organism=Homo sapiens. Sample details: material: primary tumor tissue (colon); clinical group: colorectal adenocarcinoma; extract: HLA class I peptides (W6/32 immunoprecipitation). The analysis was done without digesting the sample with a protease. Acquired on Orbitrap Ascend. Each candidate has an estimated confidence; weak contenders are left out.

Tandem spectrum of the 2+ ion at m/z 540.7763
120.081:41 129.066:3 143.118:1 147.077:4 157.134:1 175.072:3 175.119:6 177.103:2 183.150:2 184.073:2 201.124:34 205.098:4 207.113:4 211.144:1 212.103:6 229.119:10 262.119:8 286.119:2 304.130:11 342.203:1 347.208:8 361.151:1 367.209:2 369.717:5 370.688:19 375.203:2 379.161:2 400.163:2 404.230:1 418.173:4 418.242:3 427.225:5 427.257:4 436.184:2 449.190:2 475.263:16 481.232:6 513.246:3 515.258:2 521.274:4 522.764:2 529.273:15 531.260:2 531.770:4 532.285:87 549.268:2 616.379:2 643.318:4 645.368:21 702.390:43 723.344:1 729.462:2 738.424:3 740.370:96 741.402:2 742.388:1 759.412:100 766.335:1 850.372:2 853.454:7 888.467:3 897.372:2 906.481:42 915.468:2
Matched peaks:
mz,ion
120.081,immonium F
147.077,a2
175.072,b2
175.119,y1
177.103,FG-CO internal
205.098,FG internal
262.119,FGG internal
304.130,b3-H2O
361.151,b4-H2O
375.203,FGGL internal
379.161,b4
418.173,b5-H2O
418.242,y4
436.184,b5
475.263,y5
515.258,y6-NH3
521.274,a6
531.260,b6-H2O
531.770,p-H2O^2
532.285,y6
549.268,b6
645.368,y7
702.390,y8
741.402,y9-H2O
742.388,y9-NH3
759.412,y9
888.467,y10-H2O
906.481,y10
Assignment: SSFGGLGGGSVR [0.99]
Modifications: none
Monoisotopic mass: 1079.5360 Da
Mass error: +1.9 ppm
Bond coverage: 8 of 11
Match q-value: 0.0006
Taxon: Homo sapiens
Measured neutral mass: 1079.538 Da